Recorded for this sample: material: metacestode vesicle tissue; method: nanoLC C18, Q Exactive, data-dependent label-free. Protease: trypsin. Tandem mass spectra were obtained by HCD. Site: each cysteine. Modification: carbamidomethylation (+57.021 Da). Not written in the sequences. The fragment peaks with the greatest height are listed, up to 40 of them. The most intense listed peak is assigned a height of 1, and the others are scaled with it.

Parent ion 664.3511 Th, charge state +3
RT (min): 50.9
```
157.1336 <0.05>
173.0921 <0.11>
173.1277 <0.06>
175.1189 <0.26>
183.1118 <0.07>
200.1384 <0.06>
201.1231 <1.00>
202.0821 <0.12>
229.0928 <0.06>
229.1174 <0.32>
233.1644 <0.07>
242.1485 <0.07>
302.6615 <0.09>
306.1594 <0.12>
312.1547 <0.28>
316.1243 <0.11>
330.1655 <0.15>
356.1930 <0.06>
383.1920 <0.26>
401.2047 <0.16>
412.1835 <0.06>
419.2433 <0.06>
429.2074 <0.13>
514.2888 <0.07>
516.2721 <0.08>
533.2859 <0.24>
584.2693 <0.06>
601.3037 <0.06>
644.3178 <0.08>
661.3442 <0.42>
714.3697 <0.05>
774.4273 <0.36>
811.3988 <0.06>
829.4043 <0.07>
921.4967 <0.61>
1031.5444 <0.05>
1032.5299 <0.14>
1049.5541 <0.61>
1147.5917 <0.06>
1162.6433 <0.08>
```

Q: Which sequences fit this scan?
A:
1. DLTALSNNIQFLQNLMR (confidence 99%)

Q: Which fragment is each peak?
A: 173.09 [int. TA], 175.12 [y1+], 201.12 [a2+], 202.08 [int. SN], 229.09 [int. NN], 229.12 [b2+], 242.15 [int. IQ], 306.16 [y2+], 312.15 [b3-H2O+], 316.12 [int. SNN], 330.17 [b3+], 356.19 [int. NIQ], 383.19 [b4-H2O+], 401.20 [b4+], 419.24 [y3+], 429.21 [int. LSNN], 514.29 [b5+], 533.29 [y4+], 644.32 [y5-NH3+], 661.34 [y5+], 774.43 [y6+], 811.40 [b8-H2O+], 829.40 [b8+], 921.50 [y7+], 1032.53 [y8-NH3+], 1049.55 [y8+], 1162.64 [y9+]

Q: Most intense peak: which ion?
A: The peak at m/z 201.1231 belongs to a2+, i.e. the first 2 residues (DL), charge 1+, minus CO.

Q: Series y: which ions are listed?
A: y1, y2, y3, y4, y5, y6, y7, y8 and y9.